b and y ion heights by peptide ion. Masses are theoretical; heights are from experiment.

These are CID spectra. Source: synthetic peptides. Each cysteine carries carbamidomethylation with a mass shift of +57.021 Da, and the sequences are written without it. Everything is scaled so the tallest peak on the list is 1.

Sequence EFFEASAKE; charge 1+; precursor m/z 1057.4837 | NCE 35
347.193/0.15 = y3
424.187/0.42 = b3
434.225/0.33 = y4
505.262/0.62 = y5
553.229/0.17 = b4
624.266/0.48 = b5
634.304/0.38 = y6
711.298/0.54 = b6
781.373/0.73 = y7
782.336/1.00 = b7
910.430/0.35 = b8
928.441/0.67 = y8

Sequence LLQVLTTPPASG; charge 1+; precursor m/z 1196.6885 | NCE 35
428.214/1.00 = y5
454.302/0.04 = b4
529.262/0.09 = y6
567.386/0.06 = b5
630.309/0.06 = y7
668.434/0.06 = b6
743.393/0.04 = y8
769.482/0.47 = b7
842.462/0.04 = y9
866.535/0.04 = b8
970.520/0.01 = y10
1034.625/0.17 = b10
1121.656/0.72 = b11

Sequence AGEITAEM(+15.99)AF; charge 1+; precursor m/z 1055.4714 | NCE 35
384.159/0.02 = y3
472.240/0.02 = b5
513.201/0.06 = y4
543.277/0.05 = b6
584.238/0.06 = y5
672.320/0.17 = b7
685.286/0.17 = y6
798.370/0.08 = y7
819.355/0.35 = b8
890.392/1.00 = b9
927.413/0.03 = y8
984.434/0.03 = y9